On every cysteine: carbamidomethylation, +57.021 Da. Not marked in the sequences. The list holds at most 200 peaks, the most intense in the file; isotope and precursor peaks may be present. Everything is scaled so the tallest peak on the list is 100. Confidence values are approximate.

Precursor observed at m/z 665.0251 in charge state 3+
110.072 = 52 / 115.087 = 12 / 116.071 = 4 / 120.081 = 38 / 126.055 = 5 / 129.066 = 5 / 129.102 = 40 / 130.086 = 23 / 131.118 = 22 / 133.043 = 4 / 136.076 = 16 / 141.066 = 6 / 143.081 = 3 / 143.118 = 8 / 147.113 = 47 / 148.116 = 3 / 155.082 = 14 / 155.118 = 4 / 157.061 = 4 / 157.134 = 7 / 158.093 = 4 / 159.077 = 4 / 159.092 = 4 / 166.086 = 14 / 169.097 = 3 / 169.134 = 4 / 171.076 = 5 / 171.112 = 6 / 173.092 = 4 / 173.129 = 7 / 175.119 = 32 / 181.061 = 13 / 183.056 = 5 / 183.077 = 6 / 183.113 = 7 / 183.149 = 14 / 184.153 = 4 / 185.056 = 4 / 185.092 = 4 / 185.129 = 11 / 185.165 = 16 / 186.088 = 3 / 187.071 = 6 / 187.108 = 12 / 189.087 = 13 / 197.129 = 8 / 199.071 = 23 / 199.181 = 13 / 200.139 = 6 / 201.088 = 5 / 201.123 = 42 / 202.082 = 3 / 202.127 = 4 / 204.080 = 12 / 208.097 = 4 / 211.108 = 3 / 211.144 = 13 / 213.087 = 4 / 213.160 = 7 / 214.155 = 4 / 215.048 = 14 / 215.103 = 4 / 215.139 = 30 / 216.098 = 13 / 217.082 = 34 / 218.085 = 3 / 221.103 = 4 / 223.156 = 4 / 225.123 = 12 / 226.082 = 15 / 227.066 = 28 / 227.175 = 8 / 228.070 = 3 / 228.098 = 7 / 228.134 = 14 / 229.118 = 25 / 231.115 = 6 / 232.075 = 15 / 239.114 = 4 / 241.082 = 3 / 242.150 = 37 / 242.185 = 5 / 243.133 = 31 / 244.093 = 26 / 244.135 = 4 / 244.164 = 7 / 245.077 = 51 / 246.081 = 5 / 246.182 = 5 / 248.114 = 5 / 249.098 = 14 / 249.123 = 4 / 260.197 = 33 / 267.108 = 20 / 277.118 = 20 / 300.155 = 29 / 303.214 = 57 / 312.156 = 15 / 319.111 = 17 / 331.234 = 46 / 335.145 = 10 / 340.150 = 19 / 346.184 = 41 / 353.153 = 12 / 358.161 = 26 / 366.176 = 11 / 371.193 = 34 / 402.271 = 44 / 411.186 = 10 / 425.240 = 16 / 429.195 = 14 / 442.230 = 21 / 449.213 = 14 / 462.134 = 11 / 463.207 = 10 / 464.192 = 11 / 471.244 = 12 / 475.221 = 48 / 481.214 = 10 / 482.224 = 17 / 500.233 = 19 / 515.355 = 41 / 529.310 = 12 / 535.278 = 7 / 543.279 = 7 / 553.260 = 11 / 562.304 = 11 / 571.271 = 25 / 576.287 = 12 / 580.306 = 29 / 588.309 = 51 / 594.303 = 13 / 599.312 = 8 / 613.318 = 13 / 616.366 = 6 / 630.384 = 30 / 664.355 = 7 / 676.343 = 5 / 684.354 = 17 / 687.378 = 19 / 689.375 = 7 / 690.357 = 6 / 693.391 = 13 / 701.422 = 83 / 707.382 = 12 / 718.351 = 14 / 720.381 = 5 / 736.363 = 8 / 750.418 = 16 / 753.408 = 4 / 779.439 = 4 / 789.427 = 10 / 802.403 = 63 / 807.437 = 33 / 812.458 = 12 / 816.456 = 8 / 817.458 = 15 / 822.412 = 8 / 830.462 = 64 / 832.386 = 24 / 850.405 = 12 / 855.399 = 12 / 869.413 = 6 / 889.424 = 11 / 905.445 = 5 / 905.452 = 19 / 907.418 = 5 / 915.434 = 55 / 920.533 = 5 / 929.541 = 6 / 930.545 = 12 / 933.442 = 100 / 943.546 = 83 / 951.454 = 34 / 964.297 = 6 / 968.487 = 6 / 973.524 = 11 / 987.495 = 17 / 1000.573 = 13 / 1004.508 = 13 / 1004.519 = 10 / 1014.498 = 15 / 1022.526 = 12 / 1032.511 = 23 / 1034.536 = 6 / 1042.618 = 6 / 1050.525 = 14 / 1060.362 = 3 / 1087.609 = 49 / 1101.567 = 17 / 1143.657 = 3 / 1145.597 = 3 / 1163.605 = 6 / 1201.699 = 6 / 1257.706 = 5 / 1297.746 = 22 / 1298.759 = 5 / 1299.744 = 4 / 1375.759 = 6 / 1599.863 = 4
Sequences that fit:
#1 EDLLQHNTVLEADLAALK [99%]
Formula: C87H145N23O30 | Calculated mass: 1992.0528 Da | Precursor error: +0.4 ppm | Intensity explained: 36% | Backbone bonds with an ion: 15 of 17 | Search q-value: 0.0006 | Protein match: Huntingtin-interacting protein 1 isoform X7 (LOC118281794, A0A9R0F0A7) | Location: 624-641 | Protein's organism: Spodoptera frugiperda | Observed mass: 1992.053 Da | Order taken from the database: E1-D2, Q5-H6
Assigned peaks:
Imm-H: 110.072
y1-18: 129.102
y1-17: 130.086
y1: 147.113
y1 iso1: 148.116
a2: 217.082
a2 iso1: 218.085
b2-18: 227.066
b2-18 iso1: 228.070
y2-18: 242.185
b2: 245.077
b2 iso1: 246.081
y2: 260.197
internal-ADL: 300.155
y3: 331.234
b3-18: 340.150
b3: 358.161
internal-ADLA: 371.193
y4: 402.271
internal-LEAD: 429.195
b4: 471.244
internal-QHNT: 481.214
y5: 515.355
y6: 630.384
y13-17^2: 689.375
y7: 701.422
b6-18: 718.351
b6: 736.363
y14-17^2: 753.408
y8-18: 812.458
a7: 822.412
y8: 830.462
b7: 850.405
b8-18: 933.442
y9: 943.546
b8: 951.454
a9: 1022.526
b9-18: 1032.511
y10: 1042.618
b9: 1050.525
y11: 1143.657
b10-18: 1145.597
b10: 1163.605
y12: 1257.706

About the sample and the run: The study's record names Spodoptera frugiperda and Trichoplusia ni. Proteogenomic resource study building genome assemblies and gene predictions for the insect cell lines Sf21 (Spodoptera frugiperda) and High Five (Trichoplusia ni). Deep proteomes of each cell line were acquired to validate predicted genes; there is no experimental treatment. Conditions of this sample: strain: Sf21; material: cells; extract: tryptic peptides, high pH reversed-phase prefractionated; method: MaxQuant Andromeda peak list, HCD FTMS. The proteins had been digested by trypsin. Fragment peaks have been charge-reduced to 1+ wherever their charge could be determined.